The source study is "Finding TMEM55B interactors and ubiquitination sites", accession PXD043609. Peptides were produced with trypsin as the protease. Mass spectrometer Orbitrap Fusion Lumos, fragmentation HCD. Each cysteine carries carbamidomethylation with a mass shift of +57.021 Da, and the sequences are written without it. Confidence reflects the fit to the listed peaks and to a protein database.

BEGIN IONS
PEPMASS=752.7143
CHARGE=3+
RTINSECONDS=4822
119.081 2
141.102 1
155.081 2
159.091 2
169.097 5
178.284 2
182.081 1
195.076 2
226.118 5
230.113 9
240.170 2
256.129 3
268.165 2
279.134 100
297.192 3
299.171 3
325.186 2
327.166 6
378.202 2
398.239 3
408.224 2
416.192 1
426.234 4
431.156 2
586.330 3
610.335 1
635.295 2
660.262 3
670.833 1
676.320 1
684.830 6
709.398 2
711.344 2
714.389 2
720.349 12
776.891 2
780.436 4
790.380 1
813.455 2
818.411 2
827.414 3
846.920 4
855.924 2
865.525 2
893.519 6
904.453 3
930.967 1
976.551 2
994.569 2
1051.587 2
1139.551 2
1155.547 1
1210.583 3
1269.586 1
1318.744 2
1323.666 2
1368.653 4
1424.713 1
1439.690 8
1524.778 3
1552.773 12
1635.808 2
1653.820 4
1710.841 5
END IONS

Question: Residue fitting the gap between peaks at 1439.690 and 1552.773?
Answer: The gap is 113.083, which matches leucine or isoleucine (L/I), residue mass 113.084.

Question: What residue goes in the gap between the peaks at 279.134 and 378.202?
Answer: The two peaks differ by 99.068; this matches valine (V), residue mass 99.068.

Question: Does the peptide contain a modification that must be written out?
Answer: None.

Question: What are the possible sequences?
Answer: TQWEDPRLENVAITGPAVPY (near certain, 99%)

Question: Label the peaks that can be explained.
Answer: 279.134: y2, 1552.773: b13, 720.349: b12^2, 230.113: b2, 1439.690: b12, 327.166: internal-TGPA, 684.830: b11^2, 1710.841: b15, 226.118: internal-GPA, 169.097: internal-PA, 846.920: b15-H2O^2, 1653.820: b14, 1368.653: b11, 256.129: internal-TGP, 660.262: b5, 398.239: internal-NVAI, 1524.778: a13, 904.453: b16^2, 827.414: b14^2, 776.891: b13^2, 855.924: b15^2, 268.165: internal-PAV, 155.081: internal-GP, 818.411: b14-H2O^2, 709.398: internal-PRLENV, 159.091: imm. W, 635.295: b10^2, 711.344: b12-H2O^2, 1635.808: b14-H2O, 431.156: internal-WED, 325.186: internal-GPAV, 378.202: y3, 1155.547: b9, 1269.586: b10, 930.967: b17-H2O^2, 182.081: y1, 416.192: b3, 141.102: internal-PA-CO, 676.320: b11-NH3^2